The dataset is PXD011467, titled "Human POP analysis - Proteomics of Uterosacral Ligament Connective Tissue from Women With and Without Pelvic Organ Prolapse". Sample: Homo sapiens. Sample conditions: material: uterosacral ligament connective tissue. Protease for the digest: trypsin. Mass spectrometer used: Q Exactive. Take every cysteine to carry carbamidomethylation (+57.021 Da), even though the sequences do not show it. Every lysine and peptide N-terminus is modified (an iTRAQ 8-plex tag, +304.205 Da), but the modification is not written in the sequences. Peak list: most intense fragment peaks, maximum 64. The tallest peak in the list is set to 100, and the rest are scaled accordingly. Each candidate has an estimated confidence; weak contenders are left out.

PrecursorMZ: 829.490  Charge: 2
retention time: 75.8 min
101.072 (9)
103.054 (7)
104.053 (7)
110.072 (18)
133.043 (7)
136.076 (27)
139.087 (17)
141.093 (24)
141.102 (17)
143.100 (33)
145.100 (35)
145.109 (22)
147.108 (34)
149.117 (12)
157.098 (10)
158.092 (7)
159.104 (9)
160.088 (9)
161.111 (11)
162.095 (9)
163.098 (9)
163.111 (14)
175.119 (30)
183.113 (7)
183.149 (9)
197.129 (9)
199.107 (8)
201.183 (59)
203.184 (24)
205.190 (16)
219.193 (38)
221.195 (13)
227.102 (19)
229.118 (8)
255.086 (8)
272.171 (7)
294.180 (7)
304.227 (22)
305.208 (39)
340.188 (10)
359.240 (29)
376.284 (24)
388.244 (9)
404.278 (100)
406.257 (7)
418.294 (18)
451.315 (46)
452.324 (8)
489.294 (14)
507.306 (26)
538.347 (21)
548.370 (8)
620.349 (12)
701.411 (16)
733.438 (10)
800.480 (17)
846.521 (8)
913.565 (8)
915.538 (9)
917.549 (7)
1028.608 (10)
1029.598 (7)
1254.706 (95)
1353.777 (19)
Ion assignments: 175.12 y1 +R; 359.24 y3 +AL; 1028.61 y9; 1254.71 y11 +PE; 404.28 b1 +V; 158.09 y1-NH3; 376.28 a1; 340.19 internal-PEI; 101.07 immonium Q
Top hit: VPEILQLSDALR
Estimated confidence: 90%
Modifications: only the fixed ones | Calculated monoisotopic mass: 1656.9717 Da | Protein's organism: Homo sapiens